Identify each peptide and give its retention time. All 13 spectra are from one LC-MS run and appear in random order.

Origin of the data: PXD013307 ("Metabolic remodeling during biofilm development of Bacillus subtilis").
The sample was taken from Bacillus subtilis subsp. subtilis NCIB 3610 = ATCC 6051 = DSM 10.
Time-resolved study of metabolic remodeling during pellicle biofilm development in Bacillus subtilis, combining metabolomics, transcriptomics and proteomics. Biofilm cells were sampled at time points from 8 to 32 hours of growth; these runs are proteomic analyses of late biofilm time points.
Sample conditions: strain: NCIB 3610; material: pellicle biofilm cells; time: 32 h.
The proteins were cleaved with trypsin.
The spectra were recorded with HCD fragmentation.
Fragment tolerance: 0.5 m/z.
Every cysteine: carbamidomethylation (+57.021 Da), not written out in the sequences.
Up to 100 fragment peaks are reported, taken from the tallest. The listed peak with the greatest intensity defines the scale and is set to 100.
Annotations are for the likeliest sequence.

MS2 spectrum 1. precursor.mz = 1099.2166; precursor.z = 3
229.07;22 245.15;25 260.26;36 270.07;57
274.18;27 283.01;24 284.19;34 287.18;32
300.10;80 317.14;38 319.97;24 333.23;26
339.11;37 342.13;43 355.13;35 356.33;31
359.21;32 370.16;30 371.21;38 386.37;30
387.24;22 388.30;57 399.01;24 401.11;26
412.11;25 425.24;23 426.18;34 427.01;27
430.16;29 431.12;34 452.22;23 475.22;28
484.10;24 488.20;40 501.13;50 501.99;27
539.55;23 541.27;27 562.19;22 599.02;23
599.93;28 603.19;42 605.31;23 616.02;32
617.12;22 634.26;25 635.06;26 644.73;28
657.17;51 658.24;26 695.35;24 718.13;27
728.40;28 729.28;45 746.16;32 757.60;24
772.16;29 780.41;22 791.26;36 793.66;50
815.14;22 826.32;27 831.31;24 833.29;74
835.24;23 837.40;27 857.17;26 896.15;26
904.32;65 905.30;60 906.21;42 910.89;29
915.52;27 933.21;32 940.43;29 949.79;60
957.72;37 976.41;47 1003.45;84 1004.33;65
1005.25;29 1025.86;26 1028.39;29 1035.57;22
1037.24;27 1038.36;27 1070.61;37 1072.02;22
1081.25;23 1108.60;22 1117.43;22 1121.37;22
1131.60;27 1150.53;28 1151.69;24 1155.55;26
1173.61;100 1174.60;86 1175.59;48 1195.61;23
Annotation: 260.26 -> y2, 359.21 -> y3, 488.20 -> y4, 603.19 -> y5, 718.13 -> y6, 833.29 -> y7, 904.32 -> y8, 1003.45 -> y9, 1173.61 -> y11, 791.26 -> b14^2+, 1155.55 -> y11-H2O, 501.13 -> b5-H2O, 1004.33 -> y9 isotope, 1174.60 -> y11 isotope
Possible peptides:
1) NGDTMDIDEIVQHLSIDLLGIVADDDEVIK [99%]
Recorded at 81.9 min

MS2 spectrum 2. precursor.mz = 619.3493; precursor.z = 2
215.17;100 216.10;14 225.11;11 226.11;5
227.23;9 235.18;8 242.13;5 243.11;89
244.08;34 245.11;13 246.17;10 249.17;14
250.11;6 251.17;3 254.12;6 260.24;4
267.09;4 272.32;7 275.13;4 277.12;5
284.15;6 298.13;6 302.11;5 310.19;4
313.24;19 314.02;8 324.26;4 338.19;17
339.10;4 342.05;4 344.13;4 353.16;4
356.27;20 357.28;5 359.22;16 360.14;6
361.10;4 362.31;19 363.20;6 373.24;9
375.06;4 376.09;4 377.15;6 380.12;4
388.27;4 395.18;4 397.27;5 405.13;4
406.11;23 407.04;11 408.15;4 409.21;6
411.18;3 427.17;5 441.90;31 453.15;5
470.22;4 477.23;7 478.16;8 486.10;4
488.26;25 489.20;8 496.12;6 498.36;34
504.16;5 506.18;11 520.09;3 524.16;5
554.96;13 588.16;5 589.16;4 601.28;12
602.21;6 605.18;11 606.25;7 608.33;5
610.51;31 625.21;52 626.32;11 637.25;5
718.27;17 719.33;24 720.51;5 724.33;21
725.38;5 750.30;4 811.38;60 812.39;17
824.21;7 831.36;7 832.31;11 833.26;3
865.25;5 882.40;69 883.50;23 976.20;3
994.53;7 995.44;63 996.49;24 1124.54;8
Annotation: 359.22 -> y3, 488.26 -> y4, 625.21 -> y5, 313.24 -> y5^2+, 724.33 -> y6, 811.38 -> y7, 406.11 -> y7^2+, 882.40 -> y8, 441.90 -> y8^2+, 995.44 -> y9, 498.36 -> y9^2+, 554.96 -> y10^2+, 243.11 -> b2, 356.27 -> b3, 427.17 -> b4, 750.30 -> b7, 470.22 -> y4-H2O, 608.33 -> y5-NH3, 225.11 -> b2-H2O, 338.19 -> b3-H2O, 409.21 -> b4-H2O, 496.12 -> b5-H2O, 215.17 -> a2, 610.51 -> precursor-H2O^2+, 357.28 -> b3 isotope, 489.20 -> y4 isotope, 626.32 -> y5 isotope, 725.38 -> y6 isotope, 812.39 -> y7 isotope, 883.50 -> y8 isotope, 996.49 -> y9 isotope
Possible peptides:
1) ELLASVHEIAR [99%]
Recorded at 34.1 min

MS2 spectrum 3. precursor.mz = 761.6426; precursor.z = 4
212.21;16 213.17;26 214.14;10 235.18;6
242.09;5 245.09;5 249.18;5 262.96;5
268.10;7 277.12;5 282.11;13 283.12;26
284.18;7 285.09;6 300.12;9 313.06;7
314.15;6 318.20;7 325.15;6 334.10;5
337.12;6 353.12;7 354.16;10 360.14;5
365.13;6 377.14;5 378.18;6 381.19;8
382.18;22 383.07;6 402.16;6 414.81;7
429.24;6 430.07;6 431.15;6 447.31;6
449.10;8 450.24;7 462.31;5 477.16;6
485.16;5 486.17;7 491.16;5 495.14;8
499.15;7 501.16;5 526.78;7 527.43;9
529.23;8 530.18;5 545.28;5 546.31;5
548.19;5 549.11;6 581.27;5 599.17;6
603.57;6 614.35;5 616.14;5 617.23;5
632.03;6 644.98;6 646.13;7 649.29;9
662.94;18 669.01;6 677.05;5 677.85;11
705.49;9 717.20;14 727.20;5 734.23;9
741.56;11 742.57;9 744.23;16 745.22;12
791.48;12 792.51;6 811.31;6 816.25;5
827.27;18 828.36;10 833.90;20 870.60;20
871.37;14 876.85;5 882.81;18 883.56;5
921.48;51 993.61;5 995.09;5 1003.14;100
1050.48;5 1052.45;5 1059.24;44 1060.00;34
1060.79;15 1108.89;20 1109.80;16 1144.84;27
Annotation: 402.16 -> y3, 499.15 -> y4, 791.48 -> y12^2+, 827.27 -> y13^2+, 870.60 -> y14^2+, 1059.24 -> y17^2+, 1108.89 -> y18^2+, 882.81 -> y22^3+, 213.17 -> b2, 300.12 -> b3, 546.31 -> b5, 282.11 -> b3-H2O
Possible peptides:
1) LVSVFPNAVIYTSAVEWDEMRHPNIR [99%]
Recorded at 58.1 min

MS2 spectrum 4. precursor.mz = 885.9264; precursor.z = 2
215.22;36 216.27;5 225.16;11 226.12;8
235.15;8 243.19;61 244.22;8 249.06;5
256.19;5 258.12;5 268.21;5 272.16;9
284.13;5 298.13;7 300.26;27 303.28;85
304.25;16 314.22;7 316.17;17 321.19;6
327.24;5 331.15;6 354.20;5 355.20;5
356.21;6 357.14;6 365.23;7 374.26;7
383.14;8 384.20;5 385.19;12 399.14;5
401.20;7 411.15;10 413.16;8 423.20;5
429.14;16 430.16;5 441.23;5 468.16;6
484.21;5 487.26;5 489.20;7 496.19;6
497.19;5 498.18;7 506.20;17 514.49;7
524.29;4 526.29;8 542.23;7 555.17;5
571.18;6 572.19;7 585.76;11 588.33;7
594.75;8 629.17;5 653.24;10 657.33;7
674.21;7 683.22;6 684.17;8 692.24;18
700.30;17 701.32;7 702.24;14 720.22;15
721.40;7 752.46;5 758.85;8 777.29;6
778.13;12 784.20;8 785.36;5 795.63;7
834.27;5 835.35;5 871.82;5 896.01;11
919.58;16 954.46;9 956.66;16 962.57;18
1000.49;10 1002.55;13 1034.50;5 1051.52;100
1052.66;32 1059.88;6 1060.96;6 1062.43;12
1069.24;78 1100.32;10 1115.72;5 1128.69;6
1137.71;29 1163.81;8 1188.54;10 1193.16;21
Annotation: 506.20 -> y4, 653.24 -> y5, 784.20 -> y6, 954.46 -> y8, 1051.52 -> y9, 526.29 -> y9^2+, 1188.54 -> y10, 594.75 -> y10^2+, 496.19 -> b5, 720.22 -> b7, 489.20 -> y4-NH3, 1034.50 -> y9-NH3, 331.15 -> b4-H2O, 702.24 -> b7-H2O, 1100.32 -> b11-H2O, 321.19 -> a4, 468.16 -> a5, 555.17 -> a6, 692.24 -> a7, 721.40 -> b7 isotope, 1052.66 -> y9 isotope
Possible peptides:
1) GGSFFSHPGLMFPSFR [99%]
Recorded at 54.4 min

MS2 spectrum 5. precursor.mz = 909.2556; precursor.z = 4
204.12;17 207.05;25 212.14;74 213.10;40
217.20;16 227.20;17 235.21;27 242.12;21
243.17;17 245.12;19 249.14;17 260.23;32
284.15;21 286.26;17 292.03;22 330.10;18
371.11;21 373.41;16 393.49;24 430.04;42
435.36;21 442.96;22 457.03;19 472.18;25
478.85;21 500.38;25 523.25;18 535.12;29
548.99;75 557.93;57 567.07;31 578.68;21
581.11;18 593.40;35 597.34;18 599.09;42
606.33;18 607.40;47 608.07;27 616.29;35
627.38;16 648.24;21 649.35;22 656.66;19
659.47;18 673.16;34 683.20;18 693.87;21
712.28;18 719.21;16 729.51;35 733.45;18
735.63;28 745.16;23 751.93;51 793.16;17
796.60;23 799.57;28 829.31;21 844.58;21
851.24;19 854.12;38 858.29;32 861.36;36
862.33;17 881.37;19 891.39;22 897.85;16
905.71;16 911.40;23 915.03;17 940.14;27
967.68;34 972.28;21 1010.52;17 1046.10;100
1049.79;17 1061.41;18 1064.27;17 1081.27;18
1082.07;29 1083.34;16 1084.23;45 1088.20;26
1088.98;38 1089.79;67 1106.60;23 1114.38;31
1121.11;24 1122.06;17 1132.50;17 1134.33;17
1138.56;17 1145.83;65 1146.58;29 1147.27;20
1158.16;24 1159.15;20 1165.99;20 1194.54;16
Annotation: 260.23 -> y2, 472.18 -> y4, 729.51 -> y7, 858.29 -> y8, 967.68 -> y17^2+, 1088.98 -> y20^2+, 1145.83 -> y21^2+, 235.21 -> b2, 292.03 -> b3, 648.24 -> b6, 861.36 -> b8, 523.25 -> b10^2+, 1132.50 -> b11, 567.07 -> b11^2+, 616.29 -> b12^2+, 673.16 -> b13^2+, 851.24 -> b17^2+, 242.12 -> y2-H2O, 207.05 -> a2, 862.33 -> b8 isotope
Possible peptides:
1) YAGLDKVNPSSVILSGVLLLEHLGWNEAADLVIK [99%]
Recorded at 81.8 min

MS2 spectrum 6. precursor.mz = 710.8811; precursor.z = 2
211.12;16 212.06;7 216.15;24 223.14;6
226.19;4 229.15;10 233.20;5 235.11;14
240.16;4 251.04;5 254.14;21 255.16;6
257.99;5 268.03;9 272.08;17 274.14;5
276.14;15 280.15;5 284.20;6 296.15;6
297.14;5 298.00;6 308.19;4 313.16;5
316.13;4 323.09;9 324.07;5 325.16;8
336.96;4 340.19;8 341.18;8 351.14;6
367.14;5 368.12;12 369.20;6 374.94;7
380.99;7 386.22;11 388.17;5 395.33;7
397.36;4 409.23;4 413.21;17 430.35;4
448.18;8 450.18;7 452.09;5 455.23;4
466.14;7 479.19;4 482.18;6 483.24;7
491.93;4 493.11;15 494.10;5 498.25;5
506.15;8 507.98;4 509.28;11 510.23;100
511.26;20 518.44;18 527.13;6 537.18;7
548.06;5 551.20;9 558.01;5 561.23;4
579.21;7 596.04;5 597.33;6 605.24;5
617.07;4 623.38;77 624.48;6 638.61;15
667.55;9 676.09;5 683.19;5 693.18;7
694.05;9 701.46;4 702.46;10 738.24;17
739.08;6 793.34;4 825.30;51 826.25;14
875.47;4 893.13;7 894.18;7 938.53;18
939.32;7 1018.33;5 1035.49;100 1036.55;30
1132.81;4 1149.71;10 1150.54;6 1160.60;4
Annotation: 276.14 -> y2, 413.21 -> y3, 510.23 -> y4, 623.38 -> y5, 738.24 -> y6, 825.30 -> y7, 938.53 -> y8, 1035.49 -> y9, 518.44 -> y9^2+, 1149.71 -> y10, 272.08 -> b3, 386.22 -> b4, 483.24 -> b5, 509.28 -> y9-H2O^2+, 254.14 -> b3-H2O, 368.12 -> b4-H2O, 466.14 -> b5-NH3, 579.21 -> b6-NH3, 455.23 -> a5, 511.26 -> y4 isotope, 624.48 -> y5 isotope, 739.08 -> y6 isotope, 826.25 -> y7 isotope, 1036.55 -> y9 isotope, 1150.54 -> y10 isotope
Possible peptides:
1) GLTNPLSDIPHTR [99%]
Recorded at 39.2 min

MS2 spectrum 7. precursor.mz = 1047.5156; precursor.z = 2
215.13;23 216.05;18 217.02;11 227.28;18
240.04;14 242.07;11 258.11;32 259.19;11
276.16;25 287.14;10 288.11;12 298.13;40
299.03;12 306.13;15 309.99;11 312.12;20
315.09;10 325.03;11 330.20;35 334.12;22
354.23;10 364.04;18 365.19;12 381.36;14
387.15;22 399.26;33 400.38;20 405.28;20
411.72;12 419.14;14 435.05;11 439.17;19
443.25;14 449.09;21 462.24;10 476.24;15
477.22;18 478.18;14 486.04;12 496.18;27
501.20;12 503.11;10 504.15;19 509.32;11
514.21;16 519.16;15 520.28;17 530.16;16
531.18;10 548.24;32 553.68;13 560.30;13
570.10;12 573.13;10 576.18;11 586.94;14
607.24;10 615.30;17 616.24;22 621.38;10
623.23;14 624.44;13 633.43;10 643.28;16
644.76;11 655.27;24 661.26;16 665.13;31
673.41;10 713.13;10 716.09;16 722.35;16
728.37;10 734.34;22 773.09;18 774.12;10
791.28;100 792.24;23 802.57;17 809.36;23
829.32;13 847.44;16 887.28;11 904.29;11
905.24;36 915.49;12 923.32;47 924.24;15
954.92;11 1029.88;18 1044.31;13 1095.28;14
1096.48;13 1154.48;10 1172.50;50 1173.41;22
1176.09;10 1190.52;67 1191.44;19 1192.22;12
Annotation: 276.16 -> y2, 405.28 -> y3, 665.13 -> y5, 722.35 -> y6, 809.36 -> y7, 923.32 -> y8, 1190.52 -> y11, 298.13 -> b3, 399.26 -> b4, 514.21 -> b5, 661.26 -> b6, 847.44 -> b7, 258.11 -> y2-H2O, 387.15 -> y3-H2O, 496.18 -> b5-H2O, 643.28 -> b6-H2O, 829.32 -> b7-H2O, 791.28 -> y7-H2O or y14^2+, 924.24 -> y8 isotope, 1191.44 -> y11 isotope
Possible peptides:
1) ALLTDFWGPGLNSGPYEEK [99%]
Recorded at 51.8 min

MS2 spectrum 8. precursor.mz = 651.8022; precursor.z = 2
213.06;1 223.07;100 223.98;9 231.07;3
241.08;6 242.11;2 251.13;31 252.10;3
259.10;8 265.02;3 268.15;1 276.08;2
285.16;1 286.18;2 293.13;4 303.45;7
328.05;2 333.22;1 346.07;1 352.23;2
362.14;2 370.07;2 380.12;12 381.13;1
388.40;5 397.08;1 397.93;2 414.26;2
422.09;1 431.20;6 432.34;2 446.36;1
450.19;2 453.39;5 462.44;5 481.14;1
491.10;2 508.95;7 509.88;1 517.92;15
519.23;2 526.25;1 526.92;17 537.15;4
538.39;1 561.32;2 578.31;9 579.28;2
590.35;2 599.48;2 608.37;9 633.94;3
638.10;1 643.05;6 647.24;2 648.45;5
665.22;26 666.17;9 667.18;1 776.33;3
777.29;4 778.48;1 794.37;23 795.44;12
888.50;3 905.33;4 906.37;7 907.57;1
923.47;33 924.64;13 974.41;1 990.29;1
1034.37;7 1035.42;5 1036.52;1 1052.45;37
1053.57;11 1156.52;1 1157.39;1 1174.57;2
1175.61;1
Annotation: 431.20 -> y3, 578.31 -> y4, 665.22 -> y5, 794.37 -> y6, 923.47 -> y7, 462.44 -> y7^2+, 1052.45 -> y8, 526.92 -> y8^2+, 608.37 -> y9^2+, 251.13 -> b2, 380.12 -> b3, 648.45 -> y5-NH3, 776.33 -> y6-H2O, 777.29 -> y6-NH3, 905.33 -> y7-H2O, 906.37 -> y7-NH3, 1034.37 -> y8-H2O, 517.92 -> y8-H2O^2+, 223.07 -> a2, 381.13 -> b3 isotope, 432.34 -> y3 isotope, 579.28 -> y4 isotope, 666.17 -> y5 isotope, 778.48 -> y6-NH3 isotope, 795.44 -> y6 isotope, 924.64 -> y7 isotope, 1053.57 -> y8 isotope
Possible peptides:
1) SYEEESFQRK [99%]
Recorded at 19.0 min

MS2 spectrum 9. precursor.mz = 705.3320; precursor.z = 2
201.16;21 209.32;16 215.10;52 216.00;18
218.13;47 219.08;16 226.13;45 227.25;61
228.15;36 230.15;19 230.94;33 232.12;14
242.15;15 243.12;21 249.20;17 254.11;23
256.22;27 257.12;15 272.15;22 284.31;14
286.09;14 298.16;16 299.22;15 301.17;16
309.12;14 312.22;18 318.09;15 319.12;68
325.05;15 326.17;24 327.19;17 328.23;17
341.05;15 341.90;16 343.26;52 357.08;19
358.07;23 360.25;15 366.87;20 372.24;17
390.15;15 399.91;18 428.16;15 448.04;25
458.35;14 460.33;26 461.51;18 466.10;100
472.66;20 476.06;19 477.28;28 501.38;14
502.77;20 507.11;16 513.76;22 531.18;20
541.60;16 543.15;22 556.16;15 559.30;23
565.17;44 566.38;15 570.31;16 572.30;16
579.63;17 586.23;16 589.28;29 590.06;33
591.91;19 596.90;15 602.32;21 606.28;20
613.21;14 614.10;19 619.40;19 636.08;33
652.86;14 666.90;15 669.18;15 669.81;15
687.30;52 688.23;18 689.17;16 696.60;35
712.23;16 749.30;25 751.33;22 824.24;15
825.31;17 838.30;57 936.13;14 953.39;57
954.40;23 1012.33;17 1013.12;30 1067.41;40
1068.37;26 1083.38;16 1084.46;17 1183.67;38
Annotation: 218.13 -> y2, 319.12 -> y3, 466.10 -> y4, 565.17 -> y5, 636.08 -> y6, 751.33 -> y7, 838.30 -> y8, 953.39 -> y9, 477.28 -> y9^2+, 1067.41 -> y10, 215.10 -> b2, 343.26 -> b3, 572.30 -> b5, 325.05 -> b3-H2O, 326.17 -> b3-NH3, 696.60 -> precursor-H2O^2+, 954.40 -> y9 isotope, 1068.37 -> y10 isotope
Possible peptides:
1) DVQNDSDAVFTAK [99%]
Recorded at 30.2 min

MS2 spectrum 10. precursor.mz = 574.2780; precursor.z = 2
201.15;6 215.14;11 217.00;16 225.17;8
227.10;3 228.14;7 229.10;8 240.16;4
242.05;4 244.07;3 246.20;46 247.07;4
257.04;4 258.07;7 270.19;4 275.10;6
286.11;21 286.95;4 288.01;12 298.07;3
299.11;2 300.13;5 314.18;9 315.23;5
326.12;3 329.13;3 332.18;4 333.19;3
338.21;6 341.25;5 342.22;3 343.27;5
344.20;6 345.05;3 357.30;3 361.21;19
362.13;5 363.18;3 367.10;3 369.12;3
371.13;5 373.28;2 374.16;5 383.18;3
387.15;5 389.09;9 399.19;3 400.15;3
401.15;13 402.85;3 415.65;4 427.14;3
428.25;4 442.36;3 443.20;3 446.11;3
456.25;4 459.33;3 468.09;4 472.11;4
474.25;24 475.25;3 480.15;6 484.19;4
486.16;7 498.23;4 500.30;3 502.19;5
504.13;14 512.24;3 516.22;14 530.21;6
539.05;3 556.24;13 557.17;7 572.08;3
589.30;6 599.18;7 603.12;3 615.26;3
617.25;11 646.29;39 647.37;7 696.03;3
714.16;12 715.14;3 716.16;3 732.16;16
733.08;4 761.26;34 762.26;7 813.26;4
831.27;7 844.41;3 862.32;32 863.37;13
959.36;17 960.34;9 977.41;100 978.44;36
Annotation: 246.20 -> y2, 361.21 -> y3, 474.25 -> y4, 589.30 -> y5, 646.29 -> y6, 761.26 -> y7, 862.32 -> y8, 977.41 -> y9, 286.11 -> b3, 387.15 -> b4, 502.19 -> b5, 228.14 -> y2-H2O, 229.10 -> y2-NH3, 456.25 -> y4-H2O, 844.41 -> y8-H2O, 959.36 -> y9-H2O, 369.12 -> b4-H2O, 484.19 -> b5-H2O, 258.07 -> a3, 362.13 -> y3 isotope, 475.25 -> y4 isotope, 647.37 -> y6 isotope, 762.26 -> y7 isotope, 863.37 -> y8 isotope, 978.44 -> y9 isotope
Possible peptides:
1) AVDTDGDLDVK [99%]
Recorded at 25.4 min

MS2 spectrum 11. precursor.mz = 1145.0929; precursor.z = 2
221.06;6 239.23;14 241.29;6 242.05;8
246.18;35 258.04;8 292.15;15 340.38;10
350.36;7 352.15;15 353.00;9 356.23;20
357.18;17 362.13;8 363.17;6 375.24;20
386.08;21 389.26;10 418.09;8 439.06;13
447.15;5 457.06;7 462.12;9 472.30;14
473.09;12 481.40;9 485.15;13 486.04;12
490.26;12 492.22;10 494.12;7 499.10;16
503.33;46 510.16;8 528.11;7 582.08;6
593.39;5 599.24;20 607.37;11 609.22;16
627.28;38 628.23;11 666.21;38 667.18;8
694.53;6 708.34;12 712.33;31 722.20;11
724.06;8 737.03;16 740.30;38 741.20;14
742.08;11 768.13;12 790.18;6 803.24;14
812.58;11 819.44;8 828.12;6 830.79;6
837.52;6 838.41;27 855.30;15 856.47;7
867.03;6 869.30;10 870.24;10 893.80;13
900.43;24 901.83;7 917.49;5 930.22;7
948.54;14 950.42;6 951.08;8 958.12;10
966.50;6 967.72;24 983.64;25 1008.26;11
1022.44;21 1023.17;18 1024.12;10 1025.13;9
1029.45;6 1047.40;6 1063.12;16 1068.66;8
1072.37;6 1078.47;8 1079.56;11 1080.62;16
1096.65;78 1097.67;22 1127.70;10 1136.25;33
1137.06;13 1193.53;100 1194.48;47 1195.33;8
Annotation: 246.18 -> y2, 375.24 -> y3, 503.33 -> y4, 666.21 -> y5, 838.41 -> y7, 1193.53 -> y10, 900.43 -> y15^2+, 951.08 -> y16^2+, 242.05 -> b2, 389.26 -> b3, 490.26 -> b4, 627.28 -> b5, 740.30 -> b6, 869.30 -> b7, 983.64 -> b8, 950.42 -> y8-NH3, 472.30 -> b4-H2O, 609.22 -> b5-H2O, 966.50 -> b8-NH3, 1068.66 -> a9, 1079.56 -> b9-NH3 or y9-NH3, 1096.65 -> y9 or b9, 1136.25 -> precursor-H2O^2+, 628.23 -> b5 isotope, 667.18 -> y5 isotope, 741.20 -> b6 isotope, 1194.48 -> y10 isotope
Possible peptides:
1) KIFTHIENLPEETAYQEVK [99%]
Recorded at 37.2 min

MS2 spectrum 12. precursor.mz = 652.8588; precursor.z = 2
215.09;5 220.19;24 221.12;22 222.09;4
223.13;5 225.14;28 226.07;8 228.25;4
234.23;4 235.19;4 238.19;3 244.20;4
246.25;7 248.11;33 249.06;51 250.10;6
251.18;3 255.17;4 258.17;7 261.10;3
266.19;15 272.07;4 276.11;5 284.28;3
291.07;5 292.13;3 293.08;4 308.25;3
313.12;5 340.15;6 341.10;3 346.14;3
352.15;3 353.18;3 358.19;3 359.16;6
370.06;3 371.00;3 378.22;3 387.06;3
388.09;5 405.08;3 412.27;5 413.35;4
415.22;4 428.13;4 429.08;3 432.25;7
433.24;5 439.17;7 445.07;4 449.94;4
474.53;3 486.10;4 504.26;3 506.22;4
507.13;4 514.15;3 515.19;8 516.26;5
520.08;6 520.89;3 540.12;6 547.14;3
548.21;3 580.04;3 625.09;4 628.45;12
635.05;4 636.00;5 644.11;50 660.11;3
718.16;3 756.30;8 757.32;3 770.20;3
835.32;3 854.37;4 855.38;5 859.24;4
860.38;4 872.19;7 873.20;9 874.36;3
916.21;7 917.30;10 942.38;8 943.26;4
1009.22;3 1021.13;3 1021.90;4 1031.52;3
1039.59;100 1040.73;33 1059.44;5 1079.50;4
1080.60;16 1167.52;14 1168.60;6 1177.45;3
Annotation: 272.07 -> y2, 359.16 -> y3, 515.19 -> y5, 628.45 -> y6, 756.30 -> y7, 855.38 -> y8, 1039.59 -> y10, 266.19 -> b2, 248.11 -> b2-H2O, 249.06 -> b2-NH3, 346.14 -> b3-NH3, 432.25 -> b4-H2O, 644.11 -> precursor-H2O^2+, 757.32 -> y7 isotope, 1040.73 -> y10 isotope
Possible peptides:
1) QHPSVQLGVSPR [99%]
Recorded at 26.8 min

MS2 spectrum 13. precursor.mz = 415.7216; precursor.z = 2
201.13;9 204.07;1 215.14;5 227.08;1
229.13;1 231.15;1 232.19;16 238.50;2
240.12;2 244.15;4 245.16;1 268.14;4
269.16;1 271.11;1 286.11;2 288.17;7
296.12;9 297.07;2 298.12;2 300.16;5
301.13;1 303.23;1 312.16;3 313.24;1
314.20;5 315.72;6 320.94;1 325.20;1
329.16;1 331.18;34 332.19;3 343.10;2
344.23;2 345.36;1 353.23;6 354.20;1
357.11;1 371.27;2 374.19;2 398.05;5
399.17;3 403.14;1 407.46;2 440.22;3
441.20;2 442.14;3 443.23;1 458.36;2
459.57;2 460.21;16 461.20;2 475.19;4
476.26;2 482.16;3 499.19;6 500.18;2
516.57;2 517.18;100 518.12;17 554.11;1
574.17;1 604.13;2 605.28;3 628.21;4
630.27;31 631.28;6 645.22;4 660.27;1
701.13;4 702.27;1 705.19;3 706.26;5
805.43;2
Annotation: 232.19 -> y2, 331.18 -> y3, 460.21 -> y4, 517.18 -> y5, 630.27 -> y6, 315.72 -> y6^2+, 201.13 -> b2, 215.14 -> y2-NH3, 442.14 -> y4-H2O, 499.19 -> y5-H2O, 296.12 -> b3-H2O, 353.23 -> b4-H2O, 482.16 -> b5-H2O, 354.20 -> b4-H2O isotope, 461.20 -> y4 isotope, 518.12 -> y5 isotope, 631.28 -> y6 isotope
Possible peptides:
1) EALGEVGR [99%]
Recorded at 21.8 min